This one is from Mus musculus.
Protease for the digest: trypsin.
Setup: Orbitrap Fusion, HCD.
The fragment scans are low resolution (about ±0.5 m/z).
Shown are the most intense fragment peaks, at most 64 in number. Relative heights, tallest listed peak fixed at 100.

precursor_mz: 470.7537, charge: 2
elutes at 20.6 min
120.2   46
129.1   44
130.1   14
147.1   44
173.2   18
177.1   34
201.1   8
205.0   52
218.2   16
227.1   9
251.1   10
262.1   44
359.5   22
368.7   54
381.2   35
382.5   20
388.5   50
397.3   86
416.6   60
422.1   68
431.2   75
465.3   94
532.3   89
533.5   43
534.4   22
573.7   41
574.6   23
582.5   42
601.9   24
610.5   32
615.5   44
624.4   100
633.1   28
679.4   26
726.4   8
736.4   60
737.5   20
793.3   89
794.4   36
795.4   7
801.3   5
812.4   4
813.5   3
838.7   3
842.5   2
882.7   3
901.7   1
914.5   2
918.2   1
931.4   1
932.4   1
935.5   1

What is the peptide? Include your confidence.
FGGFTGARK, 98%

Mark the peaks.
129.1 y1-H2O+, 147.1 y1+, 177.1 a2+, 205.0 b2+, 262.1 b3+, 368.7 y7++, 397.3 y8++, 431.2 y4+, 532.3 y5+, 533.5 y5+ isotope, 679.4 y6+, 736.4 y7+, 737.5 y7+ isotope, 793.3 y8+

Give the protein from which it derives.
Prepronociceptin (Pnoc, Q64387), residues 141 to 149.

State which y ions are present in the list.
y1, y4, y5, y6, y7 and y8.

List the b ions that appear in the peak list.
b2 and b3.